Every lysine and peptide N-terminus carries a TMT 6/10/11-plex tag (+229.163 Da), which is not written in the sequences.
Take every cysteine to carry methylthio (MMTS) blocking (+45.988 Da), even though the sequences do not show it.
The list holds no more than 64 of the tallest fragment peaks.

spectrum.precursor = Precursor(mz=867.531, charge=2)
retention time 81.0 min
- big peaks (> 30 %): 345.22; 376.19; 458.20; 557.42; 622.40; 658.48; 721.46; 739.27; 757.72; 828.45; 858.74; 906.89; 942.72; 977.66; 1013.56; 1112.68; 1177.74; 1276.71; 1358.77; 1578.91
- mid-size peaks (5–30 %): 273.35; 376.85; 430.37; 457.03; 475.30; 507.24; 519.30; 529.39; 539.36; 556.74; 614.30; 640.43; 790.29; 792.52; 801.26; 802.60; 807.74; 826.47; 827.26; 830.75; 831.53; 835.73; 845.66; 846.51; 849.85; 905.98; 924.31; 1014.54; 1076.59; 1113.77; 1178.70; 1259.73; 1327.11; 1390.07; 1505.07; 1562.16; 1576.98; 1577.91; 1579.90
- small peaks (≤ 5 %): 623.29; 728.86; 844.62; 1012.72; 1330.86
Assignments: 376.19 -> y1 +K, 475.30 -> y2 +V, 622.40 -> y3 +F, 721.46 -> y4 +V, 792.52 -> y5 +A, 906.89 -> y6 +N, 977.66 -> y7 +A, 1076.59 -> y8 +V, 1177.74 -> y9 +T, 1276.71 -> y10 +V, 1390.07 -> y11 +I, 345.22 -> b1 +D, 458.20 -> b2 +I, 557.42 -> b3 +V, 658.48 -> b4 +T, 757.72 -> b5 +V, 828.45 -> b6 +A, 942.72 -> b7 +N, 1013.56 -> b8 +A, 1112.68 -> b9 +V, 1259.73 -> b10 +F, 1358.77 -> b11 +V, 539.36 -> b3-H2O, 640.43 -> b4-H2O, 430.37 -> a2, 529.39 -> a3, 1330.86 -> a11, 858.74 -> precursor-H2O++, 623.29 -> y3 isotope, 1014.54 -> b8 isotope, 1113.77 -> b9 isotope, 1178.70 -> y9 isotope
Best candidate: DIVTVANAVFVK (very strong)
Formula: C75[13C]8H138N16[15N]2O21; Explained intensity: 78%; Bond coverage: 11 of 11; From protein: Glia-derived nexin (SERPINE2, P07093); Protein's organism: Homo sapiens; Neutral mass: 1733.047 Da; Residues the ladder does not order: none

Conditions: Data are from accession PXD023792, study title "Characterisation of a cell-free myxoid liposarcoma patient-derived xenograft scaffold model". Derived from Homo sapiens. The sample: material: decellularised tumour scaffold; clinical group: myxoid liposarcoma. Digest: trypsin. Precursors were fragmented using CID; instrument: Orbitrap Fusion. Fragment m/z values are accurate only to about 0.5.